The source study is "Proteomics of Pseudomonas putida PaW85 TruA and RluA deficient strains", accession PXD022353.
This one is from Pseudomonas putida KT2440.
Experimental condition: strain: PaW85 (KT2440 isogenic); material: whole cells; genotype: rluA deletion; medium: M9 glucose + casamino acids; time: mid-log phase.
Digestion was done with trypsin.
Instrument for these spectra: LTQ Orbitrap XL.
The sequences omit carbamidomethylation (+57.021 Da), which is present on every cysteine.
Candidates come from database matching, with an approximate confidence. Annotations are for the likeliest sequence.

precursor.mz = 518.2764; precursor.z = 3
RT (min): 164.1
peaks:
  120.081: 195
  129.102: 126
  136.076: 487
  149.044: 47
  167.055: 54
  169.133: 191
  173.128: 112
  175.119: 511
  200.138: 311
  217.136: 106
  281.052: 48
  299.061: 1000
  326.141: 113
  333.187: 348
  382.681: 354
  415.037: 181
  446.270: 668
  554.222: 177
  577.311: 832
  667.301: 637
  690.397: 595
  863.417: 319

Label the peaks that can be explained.
y1 175.119 | y3 333.187 | y4 446.270 | y5 577.311 | y6 690.397 | b5 554.222 | b6 667.301 | b7^2 382.681 | b8 863.417 | a3 326.141

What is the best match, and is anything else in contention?
SEHAELPVLMLSAR - confident, 99%

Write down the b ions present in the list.
b5, b6, b7 and b8.

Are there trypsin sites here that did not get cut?
No missed cleavages.

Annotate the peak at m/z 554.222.
Peak m/z 554.222 -> b5: the first 5 residues (SEHAE), charge 1+.

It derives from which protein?
DNA-binding response regulator (PP_4503, Q88EG2), residues 69 to 82.